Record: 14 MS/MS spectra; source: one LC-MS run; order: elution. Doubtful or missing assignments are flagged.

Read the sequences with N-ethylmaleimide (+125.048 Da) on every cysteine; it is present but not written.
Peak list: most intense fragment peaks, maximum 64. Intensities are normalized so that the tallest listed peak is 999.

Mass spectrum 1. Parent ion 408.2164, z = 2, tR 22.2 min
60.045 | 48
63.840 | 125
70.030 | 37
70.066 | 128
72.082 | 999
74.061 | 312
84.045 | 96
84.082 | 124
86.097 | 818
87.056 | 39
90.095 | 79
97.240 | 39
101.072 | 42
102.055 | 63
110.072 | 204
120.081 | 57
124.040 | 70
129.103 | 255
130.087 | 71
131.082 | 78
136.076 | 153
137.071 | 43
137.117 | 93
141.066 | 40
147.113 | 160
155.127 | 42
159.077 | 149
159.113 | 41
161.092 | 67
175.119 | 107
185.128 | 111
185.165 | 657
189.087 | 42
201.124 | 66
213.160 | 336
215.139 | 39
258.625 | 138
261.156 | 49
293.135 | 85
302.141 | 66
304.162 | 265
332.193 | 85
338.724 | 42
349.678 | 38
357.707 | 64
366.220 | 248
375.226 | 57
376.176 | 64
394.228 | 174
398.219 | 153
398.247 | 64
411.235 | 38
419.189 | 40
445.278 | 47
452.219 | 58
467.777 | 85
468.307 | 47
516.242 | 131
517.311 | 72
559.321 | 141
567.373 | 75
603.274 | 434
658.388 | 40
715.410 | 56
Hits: {"VLSPDER": "probable, 95%"}
Precursor error: -0.3 ppm | Matched intensity: 52%
Assigned peaks: imm. V = 72.08; imm. L/I = 86.10; a2+ = 185.17; y5+ = 603.27; b2+ = 213.16; y2+ = 304.16; y4++ = 258.63; y4+ = 516.24; imm. P = 70.07; y1+ = 175.12; imm. E-H2O = 84.05; y5-H2O++ = 293.14; y5++ = 302.14; internal LS = 201.12; imm. E = 102.06; imm. S = 60.05; y3+ = 419.19; y6-H2O++ = 349.68

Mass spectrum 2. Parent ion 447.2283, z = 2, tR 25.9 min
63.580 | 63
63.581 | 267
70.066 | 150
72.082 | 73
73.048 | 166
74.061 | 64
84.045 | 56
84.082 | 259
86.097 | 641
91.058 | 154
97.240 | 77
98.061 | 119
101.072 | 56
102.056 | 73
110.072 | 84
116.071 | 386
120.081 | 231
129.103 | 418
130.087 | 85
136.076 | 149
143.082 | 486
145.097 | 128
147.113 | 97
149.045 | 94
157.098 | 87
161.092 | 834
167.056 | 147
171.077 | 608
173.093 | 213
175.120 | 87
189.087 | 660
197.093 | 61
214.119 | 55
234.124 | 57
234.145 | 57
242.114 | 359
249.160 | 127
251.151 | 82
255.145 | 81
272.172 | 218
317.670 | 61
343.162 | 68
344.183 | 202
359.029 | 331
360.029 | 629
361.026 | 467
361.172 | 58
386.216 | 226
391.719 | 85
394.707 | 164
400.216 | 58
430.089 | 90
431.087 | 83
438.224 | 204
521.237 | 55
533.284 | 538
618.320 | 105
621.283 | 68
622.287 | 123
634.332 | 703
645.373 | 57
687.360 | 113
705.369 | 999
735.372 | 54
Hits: {"STATFNPR": "secure, 99%"}
Precursor error: +2.0 ppm | Matched intensity: 52%
Assigned peaks: y6+ = 705.37; a2+ = 161.09; y5+ = 634.33; b2+ = 189.09; b2-H2O+ = 171.08; y4+ = 533.28; b3-H2O+ = 242.11; imm. F = 120.08; y3+ = 386.22; y2+ = 272.17; internal TA = 173.09; parent-H2O++ = 438.22; y6-H2O++ = 344.18; y7-H2O++ = 394.71; imm. P = 70.07; internal TA-CO = 145.10; b6+ = 622.29; y6-H2O+ = 687.36; y1+ = 175.12; y2-NH3+ = 255.15; b4-H2O+ = 343.16; imm. T = 74.06; y5++ = 317.67; b4+ = 361.17

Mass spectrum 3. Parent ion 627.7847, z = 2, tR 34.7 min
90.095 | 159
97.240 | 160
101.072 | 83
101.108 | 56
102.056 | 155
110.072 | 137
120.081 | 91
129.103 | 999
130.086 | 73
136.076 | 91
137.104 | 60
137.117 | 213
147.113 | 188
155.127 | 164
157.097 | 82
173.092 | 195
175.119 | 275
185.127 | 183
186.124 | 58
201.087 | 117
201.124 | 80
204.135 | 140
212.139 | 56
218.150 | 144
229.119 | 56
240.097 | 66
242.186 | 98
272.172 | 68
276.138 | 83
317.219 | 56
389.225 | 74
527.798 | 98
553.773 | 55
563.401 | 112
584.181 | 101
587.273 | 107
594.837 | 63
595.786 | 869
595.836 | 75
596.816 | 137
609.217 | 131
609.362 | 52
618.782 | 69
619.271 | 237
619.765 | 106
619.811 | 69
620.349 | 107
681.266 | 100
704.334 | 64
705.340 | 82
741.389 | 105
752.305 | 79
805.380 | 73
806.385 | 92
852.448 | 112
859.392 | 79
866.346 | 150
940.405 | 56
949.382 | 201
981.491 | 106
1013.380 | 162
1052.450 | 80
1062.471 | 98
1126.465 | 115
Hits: {"KLM[Oxidation]NAYCDR": "secure, 99%"}
Precursor error: +1.2 ppm | Matched intensity: 31%
Assigned peaks: parent-CH4SO++ = 595.79; y1+ = 175.12; parent-NH3++ = 619.27; y7-CH4SO+ = 949.38; y7+ = 1013.38; y6+ = 866.35; y8+ = 1126.47; y4+ = 681.27; y8-CH4SO+ = 1062.47; b2+ = 242.19; imm. Y = 136.08; y5+ = 752.31; b3+ = 389.23; parent-H2O++ = 618.78; a1+ = 101.11

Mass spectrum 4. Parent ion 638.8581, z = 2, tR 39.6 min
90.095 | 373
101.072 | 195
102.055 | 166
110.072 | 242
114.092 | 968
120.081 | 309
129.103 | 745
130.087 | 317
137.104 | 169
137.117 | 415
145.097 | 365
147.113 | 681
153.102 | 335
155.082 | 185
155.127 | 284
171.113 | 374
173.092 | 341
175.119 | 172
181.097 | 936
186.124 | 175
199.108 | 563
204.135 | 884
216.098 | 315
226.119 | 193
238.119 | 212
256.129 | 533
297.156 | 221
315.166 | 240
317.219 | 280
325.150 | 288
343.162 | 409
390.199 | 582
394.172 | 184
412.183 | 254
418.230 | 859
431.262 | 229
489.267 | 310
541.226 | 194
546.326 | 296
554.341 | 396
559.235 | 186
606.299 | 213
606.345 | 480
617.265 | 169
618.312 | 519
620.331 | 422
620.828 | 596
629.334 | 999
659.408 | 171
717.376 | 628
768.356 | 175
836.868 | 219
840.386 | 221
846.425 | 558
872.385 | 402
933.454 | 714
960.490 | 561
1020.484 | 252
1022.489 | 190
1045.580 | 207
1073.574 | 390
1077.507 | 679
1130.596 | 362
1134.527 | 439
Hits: {"RAQVVYENLGK": "favoured, 75%"}
Assigned peaks: y2+ = 204.14; y1-H2O+ = 129.10; y1+ = 147.11; b8+ = 960.49; b5+ = 554.34; b9+ = 1073.57; b10+ = 1130.60; y1-NH3+ = 130.09; y3+ = 317.22; y4+ = 431.26; a9+ = 1045.58; imm. Q = 101.07; y2-H2O+ = 186.12; imm. E = 102.06

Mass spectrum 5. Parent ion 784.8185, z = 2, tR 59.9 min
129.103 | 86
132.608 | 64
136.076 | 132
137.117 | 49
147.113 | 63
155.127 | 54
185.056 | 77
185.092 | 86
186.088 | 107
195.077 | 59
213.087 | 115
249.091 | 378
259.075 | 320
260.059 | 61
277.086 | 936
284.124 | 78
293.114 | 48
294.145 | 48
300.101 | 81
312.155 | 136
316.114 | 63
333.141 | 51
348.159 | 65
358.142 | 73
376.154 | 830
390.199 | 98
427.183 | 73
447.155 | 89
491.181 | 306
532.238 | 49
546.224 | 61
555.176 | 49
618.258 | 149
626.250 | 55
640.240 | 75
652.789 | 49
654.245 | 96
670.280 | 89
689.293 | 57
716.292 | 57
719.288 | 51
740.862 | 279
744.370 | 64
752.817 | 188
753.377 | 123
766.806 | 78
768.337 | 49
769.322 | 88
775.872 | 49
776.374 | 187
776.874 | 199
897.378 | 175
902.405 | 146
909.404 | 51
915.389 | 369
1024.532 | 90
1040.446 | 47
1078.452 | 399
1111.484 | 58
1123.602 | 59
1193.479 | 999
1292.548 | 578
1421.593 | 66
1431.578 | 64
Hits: {"M[Oxidation]EVDYEPACNEK": "secure, 99%"}
Precursor error: +3.4 ppm | Matched intensity: 72%
Assigned peaks: y9+ = 1193.48; b2+ = 277.09; b3+ = 376.15; y10+ = 1292.55; y8+ = 1078.45; a2+ = 249.09; y7+ = 915.39; b2-H2O+ = 259.08; b4+ = 491.18; parent-CH4SO++ = 752.82; y7-H2O+ = 897.38; y4+ = 618.26; b3-CH4SO+ = 312.16; imm. Y = 136.08; b2-CH4SO+ = 213.09; y3+ = 390.20; b5+ = 654.25; y6-NH3+ = 769.32; y1-H2O+ = 129.10; internal AC = 300.10; internal PACNE = 640.24; b3-H2O+ = 358.14; b4-CH4SO+ = 427.18; y11+ = 1421.59; a3+ = 348.16; y1+ = 147.11; y5+ = 689.29; a5+ = 626.25; b6-CH4SO+ = 719.29; y6-H2O+ = 768.34; internal YE = 293.11

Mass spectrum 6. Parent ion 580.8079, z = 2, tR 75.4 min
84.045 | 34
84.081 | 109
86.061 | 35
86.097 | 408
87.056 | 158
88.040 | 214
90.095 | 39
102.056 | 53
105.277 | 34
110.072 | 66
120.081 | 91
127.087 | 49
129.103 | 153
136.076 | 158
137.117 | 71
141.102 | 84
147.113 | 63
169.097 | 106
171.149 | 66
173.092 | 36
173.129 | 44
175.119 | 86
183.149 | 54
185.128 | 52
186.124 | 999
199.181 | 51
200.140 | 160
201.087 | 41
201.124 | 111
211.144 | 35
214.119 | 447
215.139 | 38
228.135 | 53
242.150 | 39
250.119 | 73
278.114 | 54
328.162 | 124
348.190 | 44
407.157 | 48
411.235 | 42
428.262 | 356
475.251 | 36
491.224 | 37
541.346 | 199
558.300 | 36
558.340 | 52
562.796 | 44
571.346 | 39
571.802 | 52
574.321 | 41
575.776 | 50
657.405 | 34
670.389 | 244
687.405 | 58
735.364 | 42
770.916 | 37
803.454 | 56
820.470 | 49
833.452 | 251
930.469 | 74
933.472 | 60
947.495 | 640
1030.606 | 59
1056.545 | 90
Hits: {"NVNYEIPGVR": "secure, 99%"}
Precursor error: +2.3 ppm | Matched intensity: 64%
Assigned peaks: a2+ = 186.12; y8+ = 947.50; b2+ = 214.12; imm. L/I = 86.10; y4+ = 428.26; y7+ = 833.45; y6+ = 670.39; y5+ = 541.35; a1+ = 87.06; imm. Y = 136.08; b3+ = 328.16; y1+ = 175.12; y8-NH3+ = 930.47; internal NY-CO = 250.12; internal IP-CO = 183.15; internal NY = 278.11; imm. E = 102.06; parent-H2O++ = 571.80; internal NYE = 407.16; y4-NH3+ = 411.24; b4+ = 491.22; internal IP = 211.14; imm. E-H2O = 84.05

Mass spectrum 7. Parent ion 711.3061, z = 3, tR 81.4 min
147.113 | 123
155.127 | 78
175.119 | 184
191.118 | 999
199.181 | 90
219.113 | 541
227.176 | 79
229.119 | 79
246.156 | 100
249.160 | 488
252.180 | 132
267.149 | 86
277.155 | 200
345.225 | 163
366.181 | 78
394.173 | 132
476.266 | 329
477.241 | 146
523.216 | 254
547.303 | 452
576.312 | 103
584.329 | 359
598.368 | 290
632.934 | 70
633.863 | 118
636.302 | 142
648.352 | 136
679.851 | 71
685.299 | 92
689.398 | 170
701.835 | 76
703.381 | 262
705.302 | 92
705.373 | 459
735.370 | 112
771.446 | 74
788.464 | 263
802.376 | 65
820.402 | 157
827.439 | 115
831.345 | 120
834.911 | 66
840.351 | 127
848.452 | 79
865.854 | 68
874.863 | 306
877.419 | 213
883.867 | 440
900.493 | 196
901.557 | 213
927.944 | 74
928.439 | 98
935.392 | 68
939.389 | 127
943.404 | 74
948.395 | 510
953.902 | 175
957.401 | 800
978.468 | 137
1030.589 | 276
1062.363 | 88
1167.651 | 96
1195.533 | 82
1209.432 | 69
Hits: none found

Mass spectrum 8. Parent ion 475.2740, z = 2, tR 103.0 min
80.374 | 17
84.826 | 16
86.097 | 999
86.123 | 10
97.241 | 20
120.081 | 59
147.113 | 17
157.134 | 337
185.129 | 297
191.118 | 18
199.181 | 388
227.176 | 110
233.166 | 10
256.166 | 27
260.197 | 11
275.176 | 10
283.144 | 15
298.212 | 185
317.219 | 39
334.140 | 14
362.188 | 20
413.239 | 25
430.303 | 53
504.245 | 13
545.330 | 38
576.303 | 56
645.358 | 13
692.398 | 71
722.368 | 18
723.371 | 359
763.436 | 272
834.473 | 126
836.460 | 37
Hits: no confident match

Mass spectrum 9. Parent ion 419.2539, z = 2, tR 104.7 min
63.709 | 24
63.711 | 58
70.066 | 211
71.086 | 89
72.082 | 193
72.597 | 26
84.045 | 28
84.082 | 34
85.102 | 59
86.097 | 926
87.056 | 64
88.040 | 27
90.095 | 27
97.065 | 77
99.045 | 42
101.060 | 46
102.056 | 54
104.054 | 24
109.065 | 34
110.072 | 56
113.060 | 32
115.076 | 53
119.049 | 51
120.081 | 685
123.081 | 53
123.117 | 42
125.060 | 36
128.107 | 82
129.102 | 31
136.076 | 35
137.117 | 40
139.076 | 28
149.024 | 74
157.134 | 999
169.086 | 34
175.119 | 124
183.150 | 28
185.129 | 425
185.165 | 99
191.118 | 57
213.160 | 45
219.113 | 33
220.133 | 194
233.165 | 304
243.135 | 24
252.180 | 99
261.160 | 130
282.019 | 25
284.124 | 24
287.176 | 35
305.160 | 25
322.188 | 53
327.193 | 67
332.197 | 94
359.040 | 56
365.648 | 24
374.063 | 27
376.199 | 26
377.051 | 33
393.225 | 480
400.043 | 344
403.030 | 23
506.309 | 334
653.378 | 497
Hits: {"ALFIAFR": "favoured, 70%"}
Assigned peaks: a2+ = 157.13; imm. L/I = 86.10; imm. F = 120.08; y5+ = 653.38; y3+ = 393.23; b2+ = 185.13; y4+ = 506.31; internal LF-CO = 233.17; internal LF = 261.16; y1+ = 175.12; b3+ = 332.20; y5++ = 327.19; internal AF-CO = 191.12; y2+ = 322.19; internal AF = 219.11; y3-NH3+ = 376.20; y2-NH3+ = 305.16

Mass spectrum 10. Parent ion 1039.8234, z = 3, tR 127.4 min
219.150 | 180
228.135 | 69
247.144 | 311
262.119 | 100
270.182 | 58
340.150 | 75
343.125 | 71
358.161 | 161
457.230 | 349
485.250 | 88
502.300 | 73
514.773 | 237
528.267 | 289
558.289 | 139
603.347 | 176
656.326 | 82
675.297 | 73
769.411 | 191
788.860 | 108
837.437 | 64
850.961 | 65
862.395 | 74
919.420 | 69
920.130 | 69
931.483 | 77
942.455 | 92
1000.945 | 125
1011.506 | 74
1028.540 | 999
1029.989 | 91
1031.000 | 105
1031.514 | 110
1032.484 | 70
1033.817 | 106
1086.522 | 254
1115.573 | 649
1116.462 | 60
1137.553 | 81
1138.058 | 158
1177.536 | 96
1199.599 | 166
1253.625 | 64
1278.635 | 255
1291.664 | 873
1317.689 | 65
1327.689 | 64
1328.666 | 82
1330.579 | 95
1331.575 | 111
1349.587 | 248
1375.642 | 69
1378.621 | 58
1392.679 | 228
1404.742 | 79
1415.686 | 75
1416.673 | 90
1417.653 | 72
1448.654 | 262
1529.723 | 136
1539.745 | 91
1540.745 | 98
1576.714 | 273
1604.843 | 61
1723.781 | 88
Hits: none found

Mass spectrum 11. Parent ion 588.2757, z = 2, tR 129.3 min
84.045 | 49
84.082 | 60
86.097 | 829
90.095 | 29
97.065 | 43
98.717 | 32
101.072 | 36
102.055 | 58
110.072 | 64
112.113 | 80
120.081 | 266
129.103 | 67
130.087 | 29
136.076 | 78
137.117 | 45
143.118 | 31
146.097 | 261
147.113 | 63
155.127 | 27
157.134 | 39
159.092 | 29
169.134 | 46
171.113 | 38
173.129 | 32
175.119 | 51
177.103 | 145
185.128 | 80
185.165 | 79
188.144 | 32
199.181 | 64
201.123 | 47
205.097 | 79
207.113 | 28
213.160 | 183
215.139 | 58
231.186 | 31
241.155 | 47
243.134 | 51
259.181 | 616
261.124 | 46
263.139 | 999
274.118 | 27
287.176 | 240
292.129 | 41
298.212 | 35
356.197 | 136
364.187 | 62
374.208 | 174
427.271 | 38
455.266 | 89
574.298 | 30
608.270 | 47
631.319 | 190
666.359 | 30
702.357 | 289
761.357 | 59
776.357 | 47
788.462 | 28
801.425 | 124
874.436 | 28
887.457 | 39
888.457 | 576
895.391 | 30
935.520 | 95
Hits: none found

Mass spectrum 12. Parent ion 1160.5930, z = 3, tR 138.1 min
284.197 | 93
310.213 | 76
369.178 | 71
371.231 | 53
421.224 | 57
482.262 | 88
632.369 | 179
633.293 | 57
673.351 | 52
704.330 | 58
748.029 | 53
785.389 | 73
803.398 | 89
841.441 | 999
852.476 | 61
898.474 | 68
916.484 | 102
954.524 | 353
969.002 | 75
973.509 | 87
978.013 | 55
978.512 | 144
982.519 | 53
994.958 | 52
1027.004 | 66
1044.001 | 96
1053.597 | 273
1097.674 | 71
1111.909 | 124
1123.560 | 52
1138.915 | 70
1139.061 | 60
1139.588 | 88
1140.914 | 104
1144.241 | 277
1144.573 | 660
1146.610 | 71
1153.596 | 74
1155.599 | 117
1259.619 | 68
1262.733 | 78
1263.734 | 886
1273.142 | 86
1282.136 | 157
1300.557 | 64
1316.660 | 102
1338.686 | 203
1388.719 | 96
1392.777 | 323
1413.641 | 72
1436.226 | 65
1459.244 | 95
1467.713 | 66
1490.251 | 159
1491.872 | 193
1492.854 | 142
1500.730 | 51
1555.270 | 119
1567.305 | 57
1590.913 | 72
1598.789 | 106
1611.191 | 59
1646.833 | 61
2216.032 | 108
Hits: no peptide assigned

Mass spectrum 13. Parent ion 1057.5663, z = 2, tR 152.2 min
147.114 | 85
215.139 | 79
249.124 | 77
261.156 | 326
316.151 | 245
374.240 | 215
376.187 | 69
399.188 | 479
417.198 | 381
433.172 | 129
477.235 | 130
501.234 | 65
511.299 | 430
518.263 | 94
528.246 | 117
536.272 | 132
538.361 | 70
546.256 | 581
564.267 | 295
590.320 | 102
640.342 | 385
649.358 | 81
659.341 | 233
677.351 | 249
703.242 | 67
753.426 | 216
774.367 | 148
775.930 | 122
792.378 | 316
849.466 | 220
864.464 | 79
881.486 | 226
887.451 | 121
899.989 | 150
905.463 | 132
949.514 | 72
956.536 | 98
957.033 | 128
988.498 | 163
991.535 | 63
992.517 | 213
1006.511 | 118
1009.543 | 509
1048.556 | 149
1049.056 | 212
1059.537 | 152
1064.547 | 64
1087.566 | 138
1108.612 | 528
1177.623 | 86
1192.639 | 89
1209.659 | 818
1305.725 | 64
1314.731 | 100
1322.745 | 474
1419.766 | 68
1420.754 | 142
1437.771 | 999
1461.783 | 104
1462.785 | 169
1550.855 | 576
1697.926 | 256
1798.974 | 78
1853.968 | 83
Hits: {"SDLTFLDLTVQQIEHLNK": "secure, 99%"}
Precursor error: +5.9 ppm | Matched intensity: 90%
Assigned peaks: y12+ = 1437.77; y10+ = 1209.66; b5-H2O+ = 546.26; y13+ = 1550.86; y9+ = 1108.61; y8+ = 1009.54; b4-H2O+ = 399.19; y11+ = 1322.75; y4+ = 511.30; y5+ = 640.34; b4+ = 417.20; y2+ = 261.16; b7+ = 792.38; b5+ = 564.27; y14+ = 1697.93; b6+ = 677.35; b3+ = 316.15; b6-H2O+ = 659.34; y7+ = 881.49; y14++ = 849.47; y6+ = 753.43; y3+ = 374.24; y8-NH3+ = 992.52; parent-NH3++ = 1049.06; b9-H2O+ = 988.50; y15++ = 899.99; parent-H2O++ = 1048.56; b7-H2O+ = 774.37; y12-NH3+ = 1420.75; b10-H2O+ = 1087.57; b8+ = 905.46; a5+ = 536.27; internal DLTF = 477.24; y16++ isotope = 957.03; y13++ = 775.93; b8-H2O+ = 887.45; b9+ = 1006.51; y16++ = 956.54; y10-NH3+ = 1192.64; y1+ = 147.11; b16+ = 1853.97; a6+ = 649.36; y7-NH3+ = 864.46; internal LT = 215.14; y15+ = 1798.97; internal TF = 249.12; internal FLD = 376.19; y12-H2O+ = 1419.77; y11-NH3+ = 1305.73; y8-H2O+ = 991.54

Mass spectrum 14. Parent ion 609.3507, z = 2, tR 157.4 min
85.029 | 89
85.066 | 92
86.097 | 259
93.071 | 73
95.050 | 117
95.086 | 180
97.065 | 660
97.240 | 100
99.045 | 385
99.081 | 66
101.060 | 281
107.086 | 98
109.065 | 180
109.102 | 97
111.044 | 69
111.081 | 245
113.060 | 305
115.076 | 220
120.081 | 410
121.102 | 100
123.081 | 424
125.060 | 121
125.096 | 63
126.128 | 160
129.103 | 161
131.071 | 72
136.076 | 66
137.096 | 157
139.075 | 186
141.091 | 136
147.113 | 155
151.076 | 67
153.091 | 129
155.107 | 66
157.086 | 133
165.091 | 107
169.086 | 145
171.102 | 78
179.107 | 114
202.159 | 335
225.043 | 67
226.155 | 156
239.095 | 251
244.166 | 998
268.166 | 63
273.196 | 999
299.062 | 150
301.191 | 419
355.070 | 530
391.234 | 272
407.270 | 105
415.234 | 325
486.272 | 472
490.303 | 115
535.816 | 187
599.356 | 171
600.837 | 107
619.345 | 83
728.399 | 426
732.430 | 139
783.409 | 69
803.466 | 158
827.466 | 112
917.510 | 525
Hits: no confident match

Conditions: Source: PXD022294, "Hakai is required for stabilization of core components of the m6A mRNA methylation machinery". The sample was sourced from Drosophila melanogaster. Sample conditions: strain: S2R+; material: cells; silac mix: Hakai knockdown (heavy) vs lacZ control knockdown (light), forward. Proteolytic enzyme: trypsin. Run on Q Exactive Plus, fragmented with HCD.